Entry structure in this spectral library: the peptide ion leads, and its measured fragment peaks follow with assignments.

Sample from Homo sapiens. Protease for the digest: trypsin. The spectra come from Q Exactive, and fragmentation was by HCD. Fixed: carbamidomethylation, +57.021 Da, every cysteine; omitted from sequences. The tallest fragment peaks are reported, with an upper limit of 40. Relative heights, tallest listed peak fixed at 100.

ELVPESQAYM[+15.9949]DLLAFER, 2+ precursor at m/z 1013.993
[
110.071;19.8
116.070;25.5
120.081;14.3 immonium F
129.102;9.9
136.075;23.7 immonium Y
155.081;9.0
175.118;26.0 y1
197.128;11.6 internal VP
199.107;22.4 internal PE-28
215.138;52.1 a2
225.122;8.3 b2-18
227.102;31.6 internal PE
243.133;42.0 b2
304.162;9.8 y2
314.134;10.6 internal PES
451.228;13.9 y3
510.270;8.1
522.266;18.9 y4
614.330;10.1
635.348;9.9 y5
731.386;7.9
748.435;19.2 y6
773.391;12.0
843.394;100.0 y14^2+
863.462;8.6 y7
892.931;8.7 y15^2+
893.426;10.9 y15^2+ isotope
946.488;11.0
1010.500;9.1 y8
1016.051;10.8
1109.564;17.6 y9-64
1173.562;12.0 y9
1180.593;11.6 y10-64
1244.595;12.9 y10
1390.703;10.4
1395.680;8.7 y12-64
1621.779;14.3 y14-64
1685.796;17.2 y14
1686.781;19.4
1687.763;8.5
]
Certainty: secure

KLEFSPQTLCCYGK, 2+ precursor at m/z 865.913
[
110.071;21.8
120.080;11.9 immonium F
129.102;100.0 y1-18
130.086;10.9 y1-17
133.043;19.3 immonium C(cam)
136.075;20.9 immonium Y
147.112;16.1 y1
171.112;17.9
178.064;11.9
195.112;7.3
197.164;14.0
204.133;27.8 y2
215.139;7.4 internal TL
224.176;11.9 b2-18
225.838;14.7
226.118;18.9 internal PQ
242.187;9.2 b2
243.134;8.3 internal LE
296.105;7.9
309.154;13.2 internal PQT-18
321.067;10.1 internal CC
327.165;13.3 internal PQT
353.221;10.6 b3-18
367.196;17.2 y3
371.228;15.1 b3
396.188;7.6
428.249;18.7
440.250;7.1 internal PQTL
527.220;17.2 y4
605.327;17.3 b5
687.253;26.7 y5
800.337;10.6 y6
856.912;7.4 precursor-18^2+
857.406;9.3 precursor-17^2+
901.390;15.7 y7
1126.497;52.1 y9
1213.530;18.4 y10
1360.611;12.0 y11
1489.643;14.0 y12
1490.622;9.5
]
Certainty: secure